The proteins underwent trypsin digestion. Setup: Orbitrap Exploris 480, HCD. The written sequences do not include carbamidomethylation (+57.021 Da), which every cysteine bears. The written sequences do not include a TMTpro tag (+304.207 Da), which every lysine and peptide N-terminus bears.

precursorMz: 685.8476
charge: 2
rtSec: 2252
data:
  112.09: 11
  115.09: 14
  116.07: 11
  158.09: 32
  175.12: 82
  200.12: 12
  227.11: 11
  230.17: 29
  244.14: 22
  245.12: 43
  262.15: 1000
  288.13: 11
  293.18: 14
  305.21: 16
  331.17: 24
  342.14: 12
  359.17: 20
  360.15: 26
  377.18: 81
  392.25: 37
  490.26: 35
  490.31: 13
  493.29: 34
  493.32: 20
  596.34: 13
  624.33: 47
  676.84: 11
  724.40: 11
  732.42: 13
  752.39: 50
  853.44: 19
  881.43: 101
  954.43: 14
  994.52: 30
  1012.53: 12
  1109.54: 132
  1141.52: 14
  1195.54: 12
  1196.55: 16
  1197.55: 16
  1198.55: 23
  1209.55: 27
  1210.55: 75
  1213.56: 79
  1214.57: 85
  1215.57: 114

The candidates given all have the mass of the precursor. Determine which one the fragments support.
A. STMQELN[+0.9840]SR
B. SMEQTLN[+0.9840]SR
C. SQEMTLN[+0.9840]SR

Which one? A, STMQELN[+0.9840]SR. Count of matched b and y ions: 11 for A, 8 for B and 8 for C.

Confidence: 99%
Fragment matches: 175.12 -> y1; 262.15 -> y2; 377.18 -> y3; 490.26 -> y4; 392.25 -> b1; 493.29 -> b2; 624.33 -> b3; 752.39 -> b4; 881.43 -> b5; 994.52 -> b6; 1109.54 -> b7; 158.09 -> y1-NH3; 244.14 -> y2-H2O; 245.12 -> y2-NH3; 359.17 -> y3-H2O; 360.15 -> y3-NH3; 596.34 -> a3; 724.40 -> a4; 853.44 -> a5; 676.84 -> parent-H2O^2; 112.09 -> R-NH3 immonium; 305.21 -> tag ion